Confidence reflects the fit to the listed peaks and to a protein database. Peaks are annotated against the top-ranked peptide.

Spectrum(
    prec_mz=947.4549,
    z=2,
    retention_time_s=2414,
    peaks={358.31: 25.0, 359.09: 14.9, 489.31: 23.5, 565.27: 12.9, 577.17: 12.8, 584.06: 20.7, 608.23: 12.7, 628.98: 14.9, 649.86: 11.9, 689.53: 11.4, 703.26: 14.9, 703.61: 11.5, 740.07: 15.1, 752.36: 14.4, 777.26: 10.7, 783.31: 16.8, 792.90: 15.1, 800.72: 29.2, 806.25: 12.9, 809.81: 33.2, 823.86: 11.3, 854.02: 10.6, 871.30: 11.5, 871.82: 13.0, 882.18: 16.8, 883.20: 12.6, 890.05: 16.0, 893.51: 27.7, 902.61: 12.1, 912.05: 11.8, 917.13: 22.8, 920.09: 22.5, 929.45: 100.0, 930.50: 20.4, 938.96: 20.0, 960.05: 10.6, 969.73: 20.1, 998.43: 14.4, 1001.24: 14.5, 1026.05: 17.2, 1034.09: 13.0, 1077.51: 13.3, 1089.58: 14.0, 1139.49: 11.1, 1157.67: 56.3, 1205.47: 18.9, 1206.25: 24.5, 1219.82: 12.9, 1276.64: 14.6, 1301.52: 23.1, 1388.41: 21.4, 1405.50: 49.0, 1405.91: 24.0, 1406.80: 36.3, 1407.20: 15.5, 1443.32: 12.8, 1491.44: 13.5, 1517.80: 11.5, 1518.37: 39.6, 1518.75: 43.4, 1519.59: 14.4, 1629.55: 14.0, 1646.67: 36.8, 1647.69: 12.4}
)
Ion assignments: 489.31: y4, 689.53: y6 +AE, 1157.67: y10, 752.36: y13²⁺ +C[+57.0215]GE, 809.81: y14²⁺ +N, 608.23: b5, 893.51: b7 +ER, 1077.51: b9 +PS, 1205.47: b10 +Q, 1276.64: b11 +A, 1405.50: b12 +E, 1518.75: b13 +I, 1646.67: b14 +Q, 358.31: y3-H2O, 1519.59: b13 isotope, 1647.69: b14 isotope
Ranked matches:
#1 IYNC[+57.0215]GERPSQAEIQTK	0.99
PTMs: carbamidomethylation on C4 | Mass error: -5.2 ppm | Intensity explained: 32% | Protein: peptidylprolyl isomerase (AB1Y20_004552, A0AB34IYF0) | Protein positions: 151-166 | Organism: Prymnesium parvum | Measured neutral mass: 1892.895 Da

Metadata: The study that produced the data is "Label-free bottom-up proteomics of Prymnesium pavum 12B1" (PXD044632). Organism: Prymnesium parvum. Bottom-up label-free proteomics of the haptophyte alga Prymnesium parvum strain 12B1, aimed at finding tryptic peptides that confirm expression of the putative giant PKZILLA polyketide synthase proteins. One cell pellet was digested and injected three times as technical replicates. Conditions of this sample: strain: 12B1; material: lyophilized cell pellet; extract: tryptic peptides (urea/SDS lysate). Proteins were digested with trypsin. The fragmentation method was CID, and the measurements were made on Orbitrap Fusion. Fragment tolerance: 0.5 m/z.